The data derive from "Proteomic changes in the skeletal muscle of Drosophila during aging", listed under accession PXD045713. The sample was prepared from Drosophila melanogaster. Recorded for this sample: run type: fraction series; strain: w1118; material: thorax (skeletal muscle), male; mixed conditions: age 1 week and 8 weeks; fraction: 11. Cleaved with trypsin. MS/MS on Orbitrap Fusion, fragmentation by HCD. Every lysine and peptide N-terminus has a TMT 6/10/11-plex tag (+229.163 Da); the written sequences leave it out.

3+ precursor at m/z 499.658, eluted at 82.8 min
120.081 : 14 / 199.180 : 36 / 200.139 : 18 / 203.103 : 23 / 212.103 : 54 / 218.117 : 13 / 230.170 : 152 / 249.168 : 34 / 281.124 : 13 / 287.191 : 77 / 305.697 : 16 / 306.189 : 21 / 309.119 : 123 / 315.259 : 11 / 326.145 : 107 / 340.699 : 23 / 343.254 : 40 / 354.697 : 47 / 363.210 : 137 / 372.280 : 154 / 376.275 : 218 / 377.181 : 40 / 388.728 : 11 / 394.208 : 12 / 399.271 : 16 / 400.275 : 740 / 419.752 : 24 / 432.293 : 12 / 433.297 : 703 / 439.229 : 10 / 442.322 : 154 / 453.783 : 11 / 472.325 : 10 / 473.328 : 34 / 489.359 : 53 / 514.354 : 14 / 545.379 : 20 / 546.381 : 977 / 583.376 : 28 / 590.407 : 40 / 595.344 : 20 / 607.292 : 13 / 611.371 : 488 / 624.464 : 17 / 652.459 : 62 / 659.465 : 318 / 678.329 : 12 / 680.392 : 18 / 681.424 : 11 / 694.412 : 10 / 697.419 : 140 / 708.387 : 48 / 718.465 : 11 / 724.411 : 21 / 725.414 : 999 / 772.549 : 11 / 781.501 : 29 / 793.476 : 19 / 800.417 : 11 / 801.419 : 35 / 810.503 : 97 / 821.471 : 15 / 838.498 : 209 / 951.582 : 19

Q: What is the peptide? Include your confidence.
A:
#1 GIPNNLILGK | very strong

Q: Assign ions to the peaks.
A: 725.414 b5, 546.381 y3, 400.275 b2, 433.297 y2, 611.371 b4, 659.465 y4, 376.275 y1, 838.498 b6, 372.280 a2, 230.170 tag ion, 697.419 a5, 326.145 PNN internal, 810.503 a6, 287.191 b1, 212.103 PN internal, 708.387 b5-NH3, 583.376 a4, 951.582 b7, 821.471 b6-NH3, 772.549 y5, 439.229 IPNN internal

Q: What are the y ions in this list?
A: y1, y2, y3, y4 and y5.

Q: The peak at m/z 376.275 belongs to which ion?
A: The peak at m/z 376.275 comes from y1, that is, the last residue (K), charge 1+.

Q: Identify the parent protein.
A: Multiprotein bridging factor 1, isoform E (mbf1, M9PFR6), residues 112 to 121.

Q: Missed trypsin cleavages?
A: No, none.